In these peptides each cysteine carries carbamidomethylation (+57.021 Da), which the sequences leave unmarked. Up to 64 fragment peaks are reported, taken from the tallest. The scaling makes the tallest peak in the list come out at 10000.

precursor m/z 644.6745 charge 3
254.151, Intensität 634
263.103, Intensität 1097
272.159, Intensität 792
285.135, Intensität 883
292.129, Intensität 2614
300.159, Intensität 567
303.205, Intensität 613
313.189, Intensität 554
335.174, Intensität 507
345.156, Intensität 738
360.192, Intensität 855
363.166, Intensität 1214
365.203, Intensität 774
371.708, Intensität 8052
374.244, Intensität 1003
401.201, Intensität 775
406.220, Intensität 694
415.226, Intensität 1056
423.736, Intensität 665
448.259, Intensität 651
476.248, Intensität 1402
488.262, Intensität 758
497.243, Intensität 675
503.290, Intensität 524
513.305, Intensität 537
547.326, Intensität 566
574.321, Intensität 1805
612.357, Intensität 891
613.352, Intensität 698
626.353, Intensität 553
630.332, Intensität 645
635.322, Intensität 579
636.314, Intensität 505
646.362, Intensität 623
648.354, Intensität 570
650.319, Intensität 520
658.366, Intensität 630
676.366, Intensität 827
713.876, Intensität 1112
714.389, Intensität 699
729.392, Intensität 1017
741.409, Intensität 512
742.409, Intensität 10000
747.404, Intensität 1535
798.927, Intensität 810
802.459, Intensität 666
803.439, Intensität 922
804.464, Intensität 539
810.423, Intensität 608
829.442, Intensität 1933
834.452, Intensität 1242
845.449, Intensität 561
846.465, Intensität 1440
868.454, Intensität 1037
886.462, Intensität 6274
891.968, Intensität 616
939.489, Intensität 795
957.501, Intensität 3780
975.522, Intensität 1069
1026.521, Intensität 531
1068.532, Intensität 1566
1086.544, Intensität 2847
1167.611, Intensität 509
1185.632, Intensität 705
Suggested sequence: AYGALVTAVEAGSPAAEAGVK
Match probability: 0.99
Other contenders: -
Elemental formula: C85H138N22O29; Calculated mass: 1931.0000 Da; Explained intensity: 72%; Source protein: Peptidase, S1C (Protease Do) subfamily (MXAN_4433, Q1D419); Organism: Myxococcus xanthus; Precursor neutral mass: 1931.002 Da; Stretches of unproven order: A1-G3, V6-T7, P14-A15, G19-K21
Assigned peaks:
254.151 → VTA-H2O internal
272.159 → VTA internal
292.129 → b3
303.205 → y3
335.174 → a4
345.156 → b4-H2O
363.166 → b4
371.708 → y8^2
374.244 → y4
401.201 → TAVE internal
406.220 → y9-H2O^2
415.226 → y9^2
448.259 → a5
476.248 → b5
503.290 → y5
574.321 → y6
658.366 → b7-H2O
676.366 → b7
729.392 → b8-H2O
742.409 → y8
747.404 → b8
829.442 → y9
846.465 → b9
868.454 → y10-H2O
886.462 → y10
939.489 → y11-H2O
957.501 → y11
975.522 → b10
1068.532 → y12-H2O
1086.544 → y12
1167.611 → y13-H2O

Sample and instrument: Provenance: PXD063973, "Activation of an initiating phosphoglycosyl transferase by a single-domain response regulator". The sample was sourced from Myxococcus xanthus DK 1622. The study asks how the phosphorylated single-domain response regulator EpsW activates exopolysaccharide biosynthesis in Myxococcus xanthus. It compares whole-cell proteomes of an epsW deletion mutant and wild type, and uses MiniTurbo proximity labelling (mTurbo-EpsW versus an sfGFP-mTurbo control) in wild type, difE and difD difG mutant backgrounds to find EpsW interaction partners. Recorded for this sample: strain: DK1622 background; material: cells. Digestion protease: trypsin. MS2 spectra: HCD, acquired on Orbitrap Exploris 480.